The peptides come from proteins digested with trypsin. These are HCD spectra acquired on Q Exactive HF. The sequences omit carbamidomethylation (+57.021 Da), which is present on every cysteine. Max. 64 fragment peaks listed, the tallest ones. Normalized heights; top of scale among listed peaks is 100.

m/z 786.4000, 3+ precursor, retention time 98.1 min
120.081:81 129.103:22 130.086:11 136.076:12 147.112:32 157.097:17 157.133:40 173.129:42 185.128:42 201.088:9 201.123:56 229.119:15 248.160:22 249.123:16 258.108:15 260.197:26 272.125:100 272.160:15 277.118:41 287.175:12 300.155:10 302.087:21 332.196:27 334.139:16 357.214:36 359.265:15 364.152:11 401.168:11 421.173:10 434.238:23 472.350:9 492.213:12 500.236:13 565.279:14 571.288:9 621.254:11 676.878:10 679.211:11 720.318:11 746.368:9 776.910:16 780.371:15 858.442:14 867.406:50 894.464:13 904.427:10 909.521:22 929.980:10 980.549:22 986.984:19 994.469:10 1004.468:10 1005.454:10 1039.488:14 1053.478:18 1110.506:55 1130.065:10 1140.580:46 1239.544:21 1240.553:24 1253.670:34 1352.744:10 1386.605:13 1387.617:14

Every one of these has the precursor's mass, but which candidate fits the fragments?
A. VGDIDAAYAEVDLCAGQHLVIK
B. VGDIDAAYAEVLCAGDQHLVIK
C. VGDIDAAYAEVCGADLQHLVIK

B, namely VGDIDAAYAEVLCAGDQHLVIK.

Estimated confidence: 99%
Explained peaks: 129.103 a2; 130.086 y1-NH3; 136.076 imm Y; 147.112 y1; 157.097 b2; 258.108 internal-DAA; 260.197 y2; 272.125 b3; 300.155 internal-IDA; 359.265 y3; 364.152 internal-YAE; 401.168 internal-GDID; 421.173 internal-DAAY; 472.350 y4; 500.236 b5; 676.878 y12++; 776.910 y14++; 858.442 y15++; 909.521 y8; 980.549 y9; 986.984 y18++; 1005.454 b10; 1140.580 y10; 1253.670 y11; 1352.744 y12